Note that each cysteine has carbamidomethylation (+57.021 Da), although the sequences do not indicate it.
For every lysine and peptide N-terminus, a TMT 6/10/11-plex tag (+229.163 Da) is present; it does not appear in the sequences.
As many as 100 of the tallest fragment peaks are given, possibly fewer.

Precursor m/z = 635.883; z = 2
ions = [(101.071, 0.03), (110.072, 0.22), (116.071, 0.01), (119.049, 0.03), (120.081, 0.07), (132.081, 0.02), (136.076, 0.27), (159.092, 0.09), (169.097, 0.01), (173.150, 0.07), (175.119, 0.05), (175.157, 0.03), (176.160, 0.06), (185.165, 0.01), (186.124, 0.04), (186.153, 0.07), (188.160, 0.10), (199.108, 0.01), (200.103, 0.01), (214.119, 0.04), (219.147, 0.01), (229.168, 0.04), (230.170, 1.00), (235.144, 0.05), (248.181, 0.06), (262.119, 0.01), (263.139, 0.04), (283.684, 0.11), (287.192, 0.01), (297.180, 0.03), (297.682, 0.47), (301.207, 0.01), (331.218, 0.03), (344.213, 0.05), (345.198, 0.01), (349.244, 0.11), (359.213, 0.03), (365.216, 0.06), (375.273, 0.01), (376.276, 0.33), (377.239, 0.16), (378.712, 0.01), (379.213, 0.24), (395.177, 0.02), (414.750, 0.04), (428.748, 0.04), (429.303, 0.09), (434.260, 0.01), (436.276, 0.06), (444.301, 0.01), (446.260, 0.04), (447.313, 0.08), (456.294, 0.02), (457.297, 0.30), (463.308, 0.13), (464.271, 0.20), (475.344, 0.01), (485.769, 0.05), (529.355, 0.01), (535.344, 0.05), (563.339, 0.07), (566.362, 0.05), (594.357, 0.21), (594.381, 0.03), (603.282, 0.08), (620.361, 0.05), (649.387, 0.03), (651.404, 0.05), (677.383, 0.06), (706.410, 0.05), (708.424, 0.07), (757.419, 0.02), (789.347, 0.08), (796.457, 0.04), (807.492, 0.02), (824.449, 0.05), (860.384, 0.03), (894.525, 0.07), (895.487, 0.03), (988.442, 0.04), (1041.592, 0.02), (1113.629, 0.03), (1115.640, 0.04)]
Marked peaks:
376.276 → y1 +K
447.313 → y2 +A
594.381 → y3 +F
651.404 → y4 +G
708.424 → y5 +G
807.492 → y6 +V
894.525 → y7 +S
377.239 → b1 +F
464.271 → b2 +S
563.339 → b3 +V
620.361 → b4 +G
677.383 → b5 +G
824.449 → b6 +F
895.487 → b7 +A
429.303 → y2-H2O
446.260 → b2-H2O
349.244 → a1
436.276 → a2
535.344 → a3
649.387 → a5
796.457 → a6
214.119 → int. VGG
262.119 → int. GGF
120.081 → imm. F
230.170 → intact tag
Sequence: FSVGGFAK
Estimated probability: 99%
PTMs: only the fixed ones; Explained intensity: 43%; Backbone bonds with an ion: 7 of 7; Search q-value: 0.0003; Source protein: GrpE protein homolog (EMIHUDRAFT_431117, R1EG44); Protein's organism: Emiliania huxleyi; Neutral mass: 1269.751 Da

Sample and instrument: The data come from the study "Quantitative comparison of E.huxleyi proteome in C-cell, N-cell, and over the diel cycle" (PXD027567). The sample is from Emiliania huxleyi. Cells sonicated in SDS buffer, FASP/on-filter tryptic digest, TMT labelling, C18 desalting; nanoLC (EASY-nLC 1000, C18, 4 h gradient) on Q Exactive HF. Enzyme: trypsin. Mass spectrometer: Q Exactive HF. Fragmentation method: HCD.